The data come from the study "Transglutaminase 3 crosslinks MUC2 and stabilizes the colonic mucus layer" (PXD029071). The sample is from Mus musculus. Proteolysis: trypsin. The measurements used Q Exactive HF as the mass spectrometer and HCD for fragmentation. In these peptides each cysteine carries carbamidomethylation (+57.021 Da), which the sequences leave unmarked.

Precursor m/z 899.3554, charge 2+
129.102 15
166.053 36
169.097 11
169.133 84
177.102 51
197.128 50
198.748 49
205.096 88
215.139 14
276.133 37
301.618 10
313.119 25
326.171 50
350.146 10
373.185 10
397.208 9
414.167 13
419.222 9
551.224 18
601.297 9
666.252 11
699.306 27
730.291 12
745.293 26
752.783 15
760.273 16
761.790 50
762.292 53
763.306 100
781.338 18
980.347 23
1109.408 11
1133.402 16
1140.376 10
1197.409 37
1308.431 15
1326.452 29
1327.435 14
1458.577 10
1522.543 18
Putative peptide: GFAPVEGCGCPDHTFM(ox)
Estimated confidence: very high, 99%
Modifications: oxidation on M16; Formula: C76H108N20O25S3; Calculated monoisotopic mass: 1796.6957 Da; Error: +0.3 ppm; Matched intensity: 83%; Bond coverage: 13 of 15; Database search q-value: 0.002; Protein: Mucin-2 (Muc2, Q80Z19); Protein's organism: Mus musculus; Measured neutral mass: 1796.696 Da; Peptide ends: one end was not made by the enzyme; Residues the ladder does not order: G1-F2, G9-C10
Ions assigned: 763.306 [y6] | 205.096 [b2] | 169.133 [internal PV-CO] | 762.292 [y13++ isotope] | 177.102 [a2] | 761.790 [y13++] | 326.171 [internal PVE] | 197.128 [internal PV] | 1197.409 [y10] | 276.133 [b3] | 166.053 [y1] | 1326.452 [y11] | 699.306 [y6-CH4SO] | 745.293 [y6-H2O] | 313.119 [y2] | 980.347 [y8] | 551.224 [y4] | 1133.402 [y10-CH4SO] | 1308.431 [y11-H2O] | 752.783 [y13-H2O++] | 414.167 [y3] | 666.252 [y5] | 169.097 [internal AP] | 373.185 [b4] | 1140.376 [y9] | 350.146 [internal PDH] | 1458.577 [y13-CH4SO] | 397.208 [internal APVE] | 601.297 [b6]